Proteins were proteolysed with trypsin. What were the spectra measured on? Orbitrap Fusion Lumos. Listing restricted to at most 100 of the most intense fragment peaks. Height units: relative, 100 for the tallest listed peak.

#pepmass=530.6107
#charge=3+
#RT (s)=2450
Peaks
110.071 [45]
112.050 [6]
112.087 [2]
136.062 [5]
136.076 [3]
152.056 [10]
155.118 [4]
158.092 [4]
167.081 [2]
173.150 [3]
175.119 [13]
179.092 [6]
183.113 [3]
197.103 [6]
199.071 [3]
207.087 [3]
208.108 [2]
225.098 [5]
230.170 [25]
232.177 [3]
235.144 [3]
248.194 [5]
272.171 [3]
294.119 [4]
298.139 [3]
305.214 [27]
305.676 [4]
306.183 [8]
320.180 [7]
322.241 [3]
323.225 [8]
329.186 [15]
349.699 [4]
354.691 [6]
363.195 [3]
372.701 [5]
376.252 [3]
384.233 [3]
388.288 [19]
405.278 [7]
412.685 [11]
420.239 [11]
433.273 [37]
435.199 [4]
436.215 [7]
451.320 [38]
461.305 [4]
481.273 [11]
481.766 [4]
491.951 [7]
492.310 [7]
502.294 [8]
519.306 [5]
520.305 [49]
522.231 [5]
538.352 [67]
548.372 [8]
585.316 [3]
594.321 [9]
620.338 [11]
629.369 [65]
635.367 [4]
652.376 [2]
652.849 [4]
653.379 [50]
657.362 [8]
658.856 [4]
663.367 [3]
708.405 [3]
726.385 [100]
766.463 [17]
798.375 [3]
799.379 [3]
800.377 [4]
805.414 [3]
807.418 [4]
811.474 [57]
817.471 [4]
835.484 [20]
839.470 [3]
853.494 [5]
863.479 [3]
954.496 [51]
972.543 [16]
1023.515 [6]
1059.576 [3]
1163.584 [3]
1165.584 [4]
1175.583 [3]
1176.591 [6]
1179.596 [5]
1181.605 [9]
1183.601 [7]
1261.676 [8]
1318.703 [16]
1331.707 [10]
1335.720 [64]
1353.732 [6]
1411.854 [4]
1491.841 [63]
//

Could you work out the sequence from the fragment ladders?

Neutral mass 1588.810 Da (precursor m/z 530.6107, 3+).

y ions: C-terminus first, starting mass water plus a proton (19.018):
y1 451.320: +432.302 = K(+304.21)
y2 538.352: +87.032 = S
y3 653.379: +115.027 = D
y4 766.463: +113.084 = L/I
What remains between the final y ion and the whole peptide (MH+)? 823.35 = an unread stretch

b ions read from the N-terminal end; the starting point is a proton (1.007):
b1 433.273: +432.266 = Q with the terminal +304.21
b2 520.305: +87.032 = S
b3 657.362: +137.057 = H

The complement of y 766.463 lies 167.00 from b 657.362: S(+79.97)

Calculated mass 1588.811 Da; matched peptide [TMTpro]-QSHS[Phospho]LDSK[TMTpro]. Caveat: nothing in these steps tells L from I.

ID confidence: confident, 99%
Interpreted peaks: 451.320 y1, 538.352 y2, 653.379 y3, 766.463 y4, 433.273 b1, 520.305 b2, 657.362 b3, 329.186 b3^2, 412.685 b4^2, 635.367 y3-18, 835.484 y5-98, 972.543 y6-98, 1059.576 y7-98, 502.294 b2-18, 320.180 b3-18^2, 726.385 b4-98, 839.470 b5-98, 420.239 b5-98^2, 954.496 b6-98, 405.278 a1, 492.310 a2, 629.369 a3, 197.103 int(SH-28), 207.087 int(SH-18), 225.098 int(SH), 110.071 H immonium, 305.214 whole tag